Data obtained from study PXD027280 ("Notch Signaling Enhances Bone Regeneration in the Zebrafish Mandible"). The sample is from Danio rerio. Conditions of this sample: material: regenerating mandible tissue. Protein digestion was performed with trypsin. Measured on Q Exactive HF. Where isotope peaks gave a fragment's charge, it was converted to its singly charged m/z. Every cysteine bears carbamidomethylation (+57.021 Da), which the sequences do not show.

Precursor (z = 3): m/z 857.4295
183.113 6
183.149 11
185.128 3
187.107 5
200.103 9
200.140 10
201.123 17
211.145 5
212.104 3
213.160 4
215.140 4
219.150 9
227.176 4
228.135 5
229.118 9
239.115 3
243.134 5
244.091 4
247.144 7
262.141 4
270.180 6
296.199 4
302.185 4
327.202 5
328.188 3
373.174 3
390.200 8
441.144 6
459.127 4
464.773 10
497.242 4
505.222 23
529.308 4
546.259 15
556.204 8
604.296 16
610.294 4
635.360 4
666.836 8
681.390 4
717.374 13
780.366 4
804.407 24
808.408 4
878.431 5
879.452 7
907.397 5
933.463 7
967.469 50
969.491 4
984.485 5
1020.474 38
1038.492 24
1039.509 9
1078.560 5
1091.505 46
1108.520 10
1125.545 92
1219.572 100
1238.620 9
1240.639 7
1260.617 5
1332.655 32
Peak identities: {"262.141": "y2+", "390.200": "y3+", "505.222": "y4+", "604.296": "y5+", "717.374": "y6+", "804.407": "y7+", "967.469": "y8+", "1038.492": "y9+", "1125.545": "y10+", "1238.620": "y11+", "556.204": "b5+", "907.397": "b8+", "1020.474": "b9+", "1091.505": "b10+", "546.259": "b10++", "1219.572": "b11+", "610.294": "b11++", "1332.655": "b12+", "666.836": "b12++", "373.174": "y3-NH3+", "1108.520": "y10-NH3+", "183.113": "internal IS-H2O", "185.128": "internal LA", "200.103": "internal AQ", "201.123": "internal IS", "213.160": "internal LV", "215.140": "internal TL", "227.176": "internal LI", "229.118": "internal DI", "239.115": "internal HT", "244.091": "internal DQ", "328.188": "internal LVD"}
Proposed peptide: [-17.0265]-QNTNDIHTLAQLISAYSLVDQDK [confident, 99%]
Modifications: cyclisation to pyroglutamate on the N-terminus | Theoretical neutral mass: 2569.2660 Da | Share of listed intensity explained: 77% | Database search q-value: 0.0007 | Organism: Danio rerio | Precursor neutral mass: 2569.267 Da | Stretches of unproven order: Q1-D5, I6-T8, D22-K23